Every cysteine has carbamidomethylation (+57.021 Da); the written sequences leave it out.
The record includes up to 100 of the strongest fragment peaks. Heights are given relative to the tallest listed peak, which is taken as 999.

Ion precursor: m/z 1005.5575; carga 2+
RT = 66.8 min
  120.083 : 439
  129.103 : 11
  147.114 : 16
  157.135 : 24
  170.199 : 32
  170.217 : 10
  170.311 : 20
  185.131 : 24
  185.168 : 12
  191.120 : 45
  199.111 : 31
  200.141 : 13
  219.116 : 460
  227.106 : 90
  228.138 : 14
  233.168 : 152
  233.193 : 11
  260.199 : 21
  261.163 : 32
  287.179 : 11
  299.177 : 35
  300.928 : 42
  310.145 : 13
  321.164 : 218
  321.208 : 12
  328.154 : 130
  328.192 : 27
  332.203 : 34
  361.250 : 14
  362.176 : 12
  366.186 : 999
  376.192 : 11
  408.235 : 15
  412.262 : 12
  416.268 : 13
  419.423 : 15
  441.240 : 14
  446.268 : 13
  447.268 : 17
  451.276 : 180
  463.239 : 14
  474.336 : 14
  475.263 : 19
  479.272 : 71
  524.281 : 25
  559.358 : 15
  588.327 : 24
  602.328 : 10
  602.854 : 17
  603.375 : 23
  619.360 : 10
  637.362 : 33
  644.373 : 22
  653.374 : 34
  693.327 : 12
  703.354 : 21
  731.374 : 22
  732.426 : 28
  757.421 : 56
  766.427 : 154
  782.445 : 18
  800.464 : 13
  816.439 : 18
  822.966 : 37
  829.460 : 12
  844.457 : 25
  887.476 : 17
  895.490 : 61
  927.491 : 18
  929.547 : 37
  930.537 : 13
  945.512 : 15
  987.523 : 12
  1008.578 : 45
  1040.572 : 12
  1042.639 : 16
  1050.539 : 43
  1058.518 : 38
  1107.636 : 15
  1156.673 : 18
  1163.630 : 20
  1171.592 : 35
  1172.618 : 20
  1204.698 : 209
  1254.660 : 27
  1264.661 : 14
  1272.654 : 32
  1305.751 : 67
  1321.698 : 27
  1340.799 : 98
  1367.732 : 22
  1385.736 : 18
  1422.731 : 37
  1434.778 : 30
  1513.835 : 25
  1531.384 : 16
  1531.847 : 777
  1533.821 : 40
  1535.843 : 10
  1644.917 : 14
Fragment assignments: y1 at 147.114, y2 at 260.199, y3 at 361.250, y4 at 474.336, y5 at 603.375, y6 at 732.426, y7 at 895.490, y8 at 1008.578, y9 at 1107.636, y10 at 1204.698, y10²⁺ at 602.854, y11 at 1305.751, y11²⁺ at 653.374, y12 at 1434.778, y13 at 1531.847, y13²⁺ at 766.427, y14 at 1644.917, y14²⁺ at 822.966, b2 at 219.116, b3 at 366.186, b4 at 479.272, y1-H2O at 129.103, y11-H2O²⁺ at 644.373, y13-H2O at 1513.835, y13-H2O²⁺ at 757.421, a2 at 191.120, a4 at 451.276, int TP at 199.111, int PE at 227.106, int FI-CO at 233.168, int FI at 261.163, int PET-H2O at 310.145, int PET at 328.154, int AFI at 332.203, int IPET at 441.240, int PETPV at 524.281, int PVLYE at 602.328, int PETPVL at 637.362, int PVLYEE at 731.374, immonium F at 120.083
Possible peptides:
1. FAFIPETPVLYEELTLK (almost certain)
PTMs: none; Monoisotopic mass: 2009.0761 Da; Precursor error: +12.1 ppm; Intensity explained: 75%; Residues whose order the peaks leave open: F1-A2

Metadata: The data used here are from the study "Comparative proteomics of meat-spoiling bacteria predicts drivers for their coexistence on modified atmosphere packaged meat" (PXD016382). The sample: material: bacterial cells; medium: meat simulation medium; time: exponential growth phase. Protein digestion was performed with trypsin. Which instrument and fragmentation? Q Exactive HF-X and HCD.